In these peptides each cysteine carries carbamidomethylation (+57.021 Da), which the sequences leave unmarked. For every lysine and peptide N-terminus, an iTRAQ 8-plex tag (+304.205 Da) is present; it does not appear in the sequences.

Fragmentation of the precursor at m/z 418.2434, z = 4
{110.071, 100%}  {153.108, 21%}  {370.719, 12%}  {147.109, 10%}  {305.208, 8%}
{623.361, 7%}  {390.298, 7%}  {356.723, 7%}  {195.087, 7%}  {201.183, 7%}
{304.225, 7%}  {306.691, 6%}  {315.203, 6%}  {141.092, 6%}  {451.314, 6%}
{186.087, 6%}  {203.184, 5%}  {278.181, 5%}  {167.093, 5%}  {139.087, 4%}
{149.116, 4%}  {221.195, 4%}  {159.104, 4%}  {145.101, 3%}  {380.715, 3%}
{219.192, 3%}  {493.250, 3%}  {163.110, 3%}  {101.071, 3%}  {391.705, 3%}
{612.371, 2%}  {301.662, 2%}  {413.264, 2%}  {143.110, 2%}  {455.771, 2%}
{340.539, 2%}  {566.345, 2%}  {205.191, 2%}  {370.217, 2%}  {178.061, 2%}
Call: LHGQLGHGDK, probability 99%
Formula: C59[13C]14H120N22[15N]2O20
Theoretical neutral mass: 1668.9521 Da
Mass error: -4.6 ppm
Precursor neutral mass: 1668.944 Da
Order taken from the database: L1-H2, L5-G6
Peak identities: 451.314 y1, 566.345 y2, 623.361 y3, 380.715 y4^2, 278.181 b2^2, 612.371 b3, 306.691 b3^2, 370.719 b4^2, 455.771 b6^2, 390.298 a1, 167.093 internal HG-CO, 186.087 internal GQ, 195.087 internal HG, 101.071 imm Q, 110.071 imm H

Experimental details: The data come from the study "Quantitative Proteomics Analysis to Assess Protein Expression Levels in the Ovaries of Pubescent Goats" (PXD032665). The origin of the sample is Capra hircus. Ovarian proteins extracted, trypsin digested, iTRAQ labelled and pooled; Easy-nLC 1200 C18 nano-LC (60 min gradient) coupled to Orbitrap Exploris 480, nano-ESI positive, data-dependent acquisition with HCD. Recorded for this sample: strain: Anhui white goat; material: ovary; itraq mix: prepubertal and pubertal ovaries. Proteolytic enzyme: trypsin.